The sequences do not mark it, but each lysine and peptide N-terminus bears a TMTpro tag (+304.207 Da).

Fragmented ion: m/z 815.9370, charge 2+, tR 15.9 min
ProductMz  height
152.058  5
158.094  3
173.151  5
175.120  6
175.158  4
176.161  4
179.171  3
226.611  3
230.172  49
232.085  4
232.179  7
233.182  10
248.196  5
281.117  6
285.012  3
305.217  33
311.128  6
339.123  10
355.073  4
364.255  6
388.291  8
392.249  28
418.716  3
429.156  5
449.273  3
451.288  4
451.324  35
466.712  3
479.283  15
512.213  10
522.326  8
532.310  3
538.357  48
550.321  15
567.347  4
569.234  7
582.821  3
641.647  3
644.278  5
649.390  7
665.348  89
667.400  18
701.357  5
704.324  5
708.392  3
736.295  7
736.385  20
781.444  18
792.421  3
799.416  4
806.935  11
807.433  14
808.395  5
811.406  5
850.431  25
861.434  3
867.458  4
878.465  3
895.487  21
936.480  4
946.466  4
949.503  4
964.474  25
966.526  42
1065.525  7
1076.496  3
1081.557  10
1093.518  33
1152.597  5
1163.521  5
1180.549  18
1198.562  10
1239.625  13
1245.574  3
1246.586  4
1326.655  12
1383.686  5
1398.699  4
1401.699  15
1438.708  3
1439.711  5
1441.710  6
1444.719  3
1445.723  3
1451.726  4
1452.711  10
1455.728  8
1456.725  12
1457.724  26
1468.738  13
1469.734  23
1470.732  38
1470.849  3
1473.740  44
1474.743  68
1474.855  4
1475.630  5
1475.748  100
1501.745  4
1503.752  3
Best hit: SSADANNESK
ID confidence: almost certain
Monoisotopic mass: 1629.8455 Da
Error: +8.5 ppm
Bond coverage: 9 of 9
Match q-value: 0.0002
From protein: Carboxypeptidase D (Cpd, O89001)
Neutral mass: 1629.859 Da
Stretches of unproven order: none
Ion assignments:
whole tag	305.217
a1	364.255
b1	392.249
a2	451.288
y1	451.324
b2	479.283
a3	522.326
b3-H2O	532.310
y2	538.357
b3	550.321
y3-H2O	649.390
b4	665.348
y3	667.400
a5	708.392
b5	736.385
y4	781.444
precursor-H2O²⁺	806.935
precursor-H2O²⁺ iso1	807.433
b6	850.431
y5-NH3	878.465
y5	895.487
a7	936.480
b7-H2O	946.466
y6-NH3	949.503
b7	964.474
y6	966.526
a8	1065.525
b8-NH3	1076.496
y7	1081.557
b8	1093.518
y8	1152.597
b9-NH3	1163.521
b9	1180.549
y9	1239.625

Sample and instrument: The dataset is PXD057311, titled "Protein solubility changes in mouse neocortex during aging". Derived from Mus musculus. Sample conditions: run type: fraction series; material: neocortex; fraction: basic pH fraction 42. enzyme=trypsin. Instrument = Orbitrap Exploris 480; fragmentation = HCD.